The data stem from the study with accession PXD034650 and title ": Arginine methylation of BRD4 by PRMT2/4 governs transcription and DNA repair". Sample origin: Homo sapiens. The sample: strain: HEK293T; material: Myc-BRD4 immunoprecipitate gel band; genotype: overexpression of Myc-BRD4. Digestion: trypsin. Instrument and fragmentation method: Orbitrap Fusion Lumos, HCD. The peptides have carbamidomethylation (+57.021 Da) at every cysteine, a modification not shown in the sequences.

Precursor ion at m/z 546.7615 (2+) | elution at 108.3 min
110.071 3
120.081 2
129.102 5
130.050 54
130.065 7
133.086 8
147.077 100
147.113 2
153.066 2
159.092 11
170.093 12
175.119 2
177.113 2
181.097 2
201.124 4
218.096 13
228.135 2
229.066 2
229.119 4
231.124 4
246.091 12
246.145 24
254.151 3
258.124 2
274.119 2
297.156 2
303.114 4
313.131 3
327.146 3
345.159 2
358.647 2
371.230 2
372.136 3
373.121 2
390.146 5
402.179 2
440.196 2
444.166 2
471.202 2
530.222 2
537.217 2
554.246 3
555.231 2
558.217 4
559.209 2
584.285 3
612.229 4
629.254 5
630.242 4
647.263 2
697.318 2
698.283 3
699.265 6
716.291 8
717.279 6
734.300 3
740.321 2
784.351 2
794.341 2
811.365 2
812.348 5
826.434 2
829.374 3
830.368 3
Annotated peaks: 147.077 is y1, 246.145 is y2, 246.091 is b2, 303.114 is b3, 390.146 is b4, 647.263 is b6, 734.300 is b7, 130.050 is y1-NH3, 228.135 is y2-H2O, 229.119 is y2-NH3, 229.066 is b2-NH3, 372.136 is b4-H2O, 373.121 is b4-NH3, 558.217 is b5-H2O, 629.254 is b6-H2O, 630.242 is b6-NH3, 716.291 is b7-H2O, 717.279 is b7-NH3, 829.374 is b8-H2O, 218.096 is a2, 201.124 is internal SL, 258.124 is internal WA, 274.119 is internal SW, 327.146 is internal SWA-H2O, 345.159 is internal SWA, 371.230 is internal ASLV, 402.179 is internal GSWA, 159.092 is imm W
Call: NMGSWASLVQ
Confidence: 99%
Mods: none
Chemical formula: C47H73N13O15S
Calculated monoisotopic mass: 1091.5070 Da
Matched intensity: 72%
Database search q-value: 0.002
Species: Homo sapiens
Observed mass: 1091.508 Da
Specificity: one end was not made by the enzyme
Stretches of unproven order: N1-M2, W5-A6